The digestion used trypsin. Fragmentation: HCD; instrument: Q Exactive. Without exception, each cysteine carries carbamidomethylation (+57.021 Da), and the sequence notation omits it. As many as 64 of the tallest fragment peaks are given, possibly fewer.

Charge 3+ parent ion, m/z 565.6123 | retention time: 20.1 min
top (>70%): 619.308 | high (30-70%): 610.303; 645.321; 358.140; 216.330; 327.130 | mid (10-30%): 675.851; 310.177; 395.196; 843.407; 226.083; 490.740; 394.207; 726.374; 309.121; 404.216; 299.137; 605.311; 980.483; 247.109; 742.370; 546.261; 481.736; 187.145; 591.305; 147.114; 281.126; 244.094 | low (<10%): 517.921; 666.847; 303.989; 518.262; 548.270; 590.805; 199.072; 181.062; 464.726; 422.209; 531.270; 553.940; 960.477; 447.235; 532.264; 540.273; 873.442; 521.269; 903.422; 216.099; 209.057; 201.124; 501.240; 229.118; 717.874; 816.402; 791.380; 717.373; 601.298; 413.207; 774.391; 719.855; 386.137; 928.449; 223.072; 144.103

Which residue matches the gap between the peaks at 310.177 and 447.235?
A residue mass of 137.059, that of histidine (H), matches the observed gap of 137.058.

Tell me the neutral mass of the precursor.
In daltons, 1693.815, from (m/z − 1.00728) × 3.

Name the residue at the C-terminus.
Lysine, symbol K.

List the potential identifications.
ENTLGTVHTHSAHYK
How sure: firm, 99%

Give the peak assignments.
619.308: y_11^2; 610.303: y_11-H2O^2; 327.130: b_3-H2O; 675.851: y_12^2; 310.177: y_2; 843.407: y_7; 226.083: b_2-H2O; 490.740: y_8^2; 726.374: y_13^2; 605.311: y_5; 980.483: y_8; 742.370: y_6; 481.736: y_8-H2O^2; 591.305: y_10^2 13C; 147.114: y_1; 244.094: b_2; 666.847: y_12-H2O^2; 590.805: y_10^2; 422.209: y_7^2; 531.270: y_9-H2O^2; 447.235: y_3; 540.273: y_9^2; 216.099: a_2; 201.124: internal TV; 501.240: y_4-NH3; 717.874: y_13-H2O^2 13C; 717.373: y_13-H2O^2; 413.207: y_7-H2O^2; 774.391: y_14-H2O^2

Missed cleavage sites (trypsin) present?
Zero missed sites.

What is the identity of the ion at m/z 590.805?
m/z 590.805, ion y_10^2, the last 10 residues (TVHTHSAHYK), charge 2+.

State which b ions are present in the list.
b2.